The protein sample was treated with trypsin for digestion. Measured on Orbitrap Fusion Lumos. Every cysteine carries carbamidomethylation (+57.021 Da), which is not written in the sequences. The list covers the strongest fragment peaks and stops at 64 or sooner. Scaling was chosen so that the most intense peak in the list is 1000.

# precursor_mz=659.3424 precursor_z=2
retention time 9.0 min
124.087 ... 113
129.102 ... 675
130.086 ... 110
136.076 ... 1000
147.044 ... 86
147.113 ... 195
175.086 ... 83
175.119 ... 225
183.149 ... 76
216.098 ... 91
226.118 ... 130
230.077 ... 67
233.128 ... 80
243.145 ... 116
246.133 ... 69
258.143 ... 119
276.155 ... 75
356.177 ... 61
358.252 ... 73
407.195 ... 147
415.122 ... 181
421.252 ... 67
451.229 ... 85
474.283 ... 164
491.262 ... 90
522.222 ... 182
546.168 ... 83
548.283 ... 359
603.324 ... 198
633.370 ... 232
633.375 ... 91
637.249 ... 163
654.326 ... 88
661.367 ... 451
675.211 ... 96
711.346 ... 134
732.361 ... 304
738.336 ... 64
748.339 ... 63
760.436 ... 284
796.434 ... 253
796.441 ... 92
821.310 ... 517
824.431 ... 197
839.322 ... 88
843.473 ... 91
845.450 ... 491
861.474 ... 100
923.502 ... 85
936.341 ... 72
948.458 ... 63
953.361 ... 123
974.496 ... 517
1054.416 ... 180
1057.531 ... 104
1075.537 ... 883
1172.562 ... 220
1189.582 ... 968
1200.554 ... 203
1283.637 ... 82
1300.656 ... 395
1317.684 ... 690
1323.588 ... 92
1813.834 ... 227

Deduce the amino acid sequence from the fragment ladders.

With m/z 659.3424 and charge 2+, the precursor has a neutral mass of 1316.670 Da.

For the y series, read from the C-terminus and start from water plus a proton (19.018):
y1 175.119: +156.101 = R
y3 474.283: +299.164 = possibly L/I + W
y4 603.324: +129.041 = E
y5 732.361: +129.037 = E
y6 845.450: +113.089 = L/I
y7 974.496: +129.046 = E
y8 1075.537: +101.041 = T
y9 1189.582: +114.045 = N
Delta (MH+ - last y): 128.10 = K

Reading, N- to C-terminus: KNTELEE{299.164}R (unresolved stretches are given as masses). I and L are not distinguished.

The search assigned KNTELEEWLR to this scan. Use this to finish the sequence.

The gap of 299.164 is WL, calculated 299.163.
Total: 1316.672 Da calculated, 1316.670 Da from the precursor.

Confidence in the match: very high, 99%
What each peak is:
y(1)+	175.119
b(2)-NH3+	226.118
b(2)+	243.145
y(3)+	474.283
y(4)+	603.324
y(5)+	732.361
y(6)+	845.450
y(7)+	974.496
y(8)-H2O+	1057.531
y(8)+	1075.537
y(9)-NH3+	1172.562
y(9)+	1189.582
parent+	1317.684